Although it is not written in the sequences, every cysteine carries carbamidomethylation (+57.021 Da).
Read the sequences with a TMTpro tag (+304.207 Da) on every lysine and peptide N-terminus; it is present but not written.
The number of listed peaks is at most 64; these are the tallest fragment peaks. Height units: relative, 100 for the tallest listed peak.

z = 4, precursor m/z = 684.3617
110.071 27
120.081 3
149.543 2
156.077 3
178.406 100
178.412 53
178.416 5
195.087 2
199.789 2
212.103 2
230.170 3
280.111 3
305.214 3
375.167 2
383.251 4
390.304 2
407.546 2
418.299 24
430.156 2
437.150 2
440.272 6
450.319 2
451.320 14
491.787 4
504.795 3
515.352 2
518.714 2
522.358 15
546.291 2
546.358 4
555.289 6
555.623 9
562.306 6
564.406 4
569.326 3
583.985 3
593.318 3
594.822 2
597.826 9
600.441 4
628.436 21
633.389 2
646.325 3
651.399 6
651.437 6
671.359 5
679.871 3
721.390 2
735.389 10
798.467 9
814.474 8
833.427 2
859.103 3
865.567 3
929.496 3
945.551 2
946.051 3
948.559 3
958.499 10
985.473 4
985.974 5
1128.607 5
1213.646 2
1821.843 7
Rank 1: IPLHNEDAFQHGICFEAK
Match confidence: firm
Modifications: only the fixed ones
Molecular formula: C111[13C]14H190N28[15N]4O34S
Error: -0.6 ppm
Backbone bonds with an ion: 17 of 17
From protein: Carboxyl-terminal PDZ ligand of neuronal nitric oxide synthase protein (NOS1AP, O75052)
Taxon: Homo sapiens
Measured neutral mass: 2733.418 Da
Ions assigned:
mz,ion
110.071,immonium H
120.081,immonium F
195.087,internal-HG
305.214,cleaved tag
383.251,b4++
390.304,a1
418.299,b1
430.156,internal-NEDA
437.150,internal-CFE
440.272,b5++
451.320,y1
504.795,b6++
515.352,b2
522.358,y2
555.289,b12+++
555.623,b12+++ isotope
562.306,b7++
597.826,b8++
600.441,a3
628.436,b3
633.389,y3-H2O
646.325,b14+++
651.399,y3
671.359,b9++
735.389,b10++
798.467,y4
958.499,y5
985.473,y14++
985.974,y14++ isotope
1128.607,y7

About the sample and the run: Organism(s): Homo sapiens. Digested with trypsin. MS instrument: Orbitrap Fusion Lumos | fragmentation: HCD.